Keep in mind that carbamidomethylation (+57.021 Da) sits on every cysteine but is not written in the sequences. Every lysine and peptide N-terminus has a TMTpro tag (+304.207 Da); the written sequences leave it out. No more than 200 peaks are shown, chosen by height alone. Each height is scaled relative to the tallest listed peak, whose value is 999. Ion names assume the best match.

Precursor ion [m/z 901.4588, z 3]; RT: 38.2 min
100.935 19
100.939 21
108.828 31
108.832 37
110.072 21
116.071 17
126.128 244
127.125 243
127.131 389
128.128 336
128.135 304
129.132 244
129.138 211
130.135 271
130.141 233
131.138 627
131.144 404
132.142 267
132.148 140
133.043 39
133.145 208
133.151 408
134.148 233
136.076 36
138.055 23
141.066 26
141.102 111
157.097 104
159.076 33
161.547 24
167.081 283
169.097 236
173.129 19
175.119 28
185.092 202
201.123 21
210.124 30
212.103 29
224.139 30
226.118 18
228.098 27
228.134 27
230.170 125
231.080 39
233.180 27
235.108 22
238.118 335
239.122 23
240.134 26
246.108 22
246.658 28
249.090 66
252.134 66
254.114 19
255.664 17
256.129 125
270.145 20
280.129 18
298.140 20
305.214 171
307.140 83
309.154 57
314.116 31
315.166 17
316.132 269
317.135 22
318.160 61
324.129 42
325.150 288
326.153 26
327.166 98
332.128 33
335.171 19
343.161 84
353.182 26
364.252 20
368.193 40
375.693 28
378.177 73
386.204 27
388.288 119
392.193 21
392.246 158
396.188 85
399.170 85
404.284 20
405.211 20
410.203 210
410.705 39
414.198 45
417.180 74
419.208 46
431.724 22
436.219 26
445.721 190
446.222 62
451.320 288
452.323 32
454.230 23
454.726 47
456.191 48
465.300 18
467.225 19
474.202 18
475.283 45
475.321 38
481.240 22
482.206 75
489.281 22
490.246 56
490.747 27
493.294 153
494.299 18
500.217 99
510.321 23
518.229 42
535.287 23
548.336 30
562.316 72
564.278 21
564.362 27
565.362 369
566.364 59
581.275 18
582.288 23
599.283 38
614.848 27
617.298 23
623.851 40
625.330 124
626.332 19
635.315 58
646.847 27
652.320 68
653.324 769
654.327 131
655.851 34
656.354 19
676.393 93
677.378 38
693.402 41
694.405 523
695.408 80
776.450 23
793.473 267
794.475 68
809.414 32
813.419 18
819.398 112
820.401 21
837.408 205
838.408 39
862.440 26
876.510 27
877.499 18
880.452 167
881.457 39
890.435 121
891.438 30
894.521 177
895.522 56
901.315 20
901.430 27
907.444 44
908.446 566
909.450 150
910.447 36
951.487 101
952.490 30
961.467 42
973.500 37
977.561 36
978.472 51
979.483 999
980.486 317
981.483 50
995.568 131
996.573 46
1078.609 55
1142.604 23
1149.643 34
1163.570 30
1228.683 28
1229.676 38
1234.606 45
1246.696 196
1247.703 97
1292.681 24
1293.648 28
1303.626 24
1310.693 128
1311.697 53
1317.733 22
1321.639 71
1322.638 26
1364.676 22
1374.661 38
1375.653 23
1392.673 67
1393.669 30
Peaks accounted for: y1 +K (451.320), y2 +N (565.362), y3 +E (694.405), y4 +V (793.473), y5 +T (894.521), y6 +T (995.568), y7 +M(+15.99) (1142.604), y9 +PA (1310.693), y9 2+ (655.851), y14 2+ (862.440), b1 +S (392.246), b2 +T (493.294), b3 +C (653.324), b5 +PS (837.408), b6 +A (908.446), b7 +A (979.483), b9 +PS (1163.570), b10 +A (1234.606), b11 +S (1321.639), b12 +A (1392.673), y2-NH3 (548.336), y3-H2O (676.393), y3-NH3 (677.378), y4-NH3 (776.450), y5-H2O (876.510), y5-NH3 (877.499), y6-H2O (977.561), y6-H2O 2+ (489.281), y7-CH4SO (1078.609), y8-CH4SO (1149.643), y9-CH4SO (1246.696), y9-H2O (1292.681), y9-CH4SO 2+ (623.851), y9-H2O 2+ (646.847), y10-CH4SO (1317.733), b2-H2O (475.283), b3-H2O (635.315), b5-H2O (819.398), b6-H2O (890.435), b7-H2O (961.467), b11-H2O (1303.626), b12-H2O (1374.661), a1 (364.252), a2 (465.300), a3 (625.330), a5 (809.414), a6 (880.452), a7 (951.487), a11 (1293.648), a12 (1364.676), SA-H2O internal (141.066), AP-CO internal (141.102), PS-CO internal (157.097), SA internal (159.076), PS-H2O internal (167.081), AP internal (169.097), TV-CO internal (173.129), PS internal (185.092), TV internal (201.123), SAS-H2O internal (228.098), M(+15.99)T-H2O internal (231.080), PSA-H2O internal (238.118), AAP internal (240.134), SAS internal (246.108), M(+15.99)T internal (249.090), PSA internal (256.129), PAM(+15.99) internal (316.132), VEN-H2O internal (325.150), PSAA internal (327.166), VEN internal (343.161), PSASA internal (414.198), PAM(+15.99)T internal (417.180), PAM(+15.99)TT internal (518.229), PAM(+15.99)TTV internal (617.298), C(cam) immonium (133.043), cleaved tag (305.214), reporter (126.128), reporter (127.125), reporter (127.131), reporter (128.128), reporter (128.135), reporter (129.132), reporter (129.138), reporter (130.135), reporter (130.141), reporter (131.138), reporter (131.144), reporter (132.142), reporter (132.148), reporter (133.145), reporter (133.151), reporter (134.148), PSA-H2O internal 13C (239.122), PAM(+15.99) internal 13C (317.135), VEN-H2O internal 13C (326.153), y1 13C (452.323), b2 13C (494.299), y2 13C (566.364), a3 13C (626.332), b3 13C (654.327), y9 2+ 13C (656.354), y3 13C (695.408), y4 13C (794.475), b5-H2O 13C (820.401), b5 13C (838.408), a6 13C (881.457), b6-H2O 13C (891.438), y5 13C (895.522), b6 13C (909.450), b6 13C2 (910.447), a7 13C (952.490), b7 13C (980.486), b7 13C2 (981.483), y6 13C (996.573), y9-CH4SO 13C (1247.703), y9 13C (1311.697), b11 13C (1322.638), b12-H2O 13C (1375.653), b12 13C (1393.669)
Best match: STCPSAAPSASAPAM(+15.99)TTVENK (prob. 99%)
Molecular formula: C100[13C]14H190N26[15N]4O40S2; Precursor mass error: -0.1 ppm; Share of listed intensity explained: 82%; Cleavages seen: 17 of 20; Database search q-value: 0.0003; Protein: Cytospin-A (SPECC1L, Q69YQ0); Taxon: Homo sapiens; Neutral mass: 2701.355 Da; Residues the ladder does not order: P4-S5, P8-S9, P13-A14

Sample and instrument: Taxon: Homo sapiens. Time-resolved IMPRINTS-CETSA was used to profile changes in protein thermal stability and abundance in HEK293 cells treated with urolithin. Cells from three biological replicates treated with DMSO or urolithin for 30 min, 2 h, 6 h and 12 h were heated and multiplexed with TMT16 labels, and each multiplex was fractionated before LC-MS. Sample details: strain: HEK293; material: cells; fraction: 8. Digestion protease: trypsin. How were the spectra acquired? On Q Exactive, using HCD.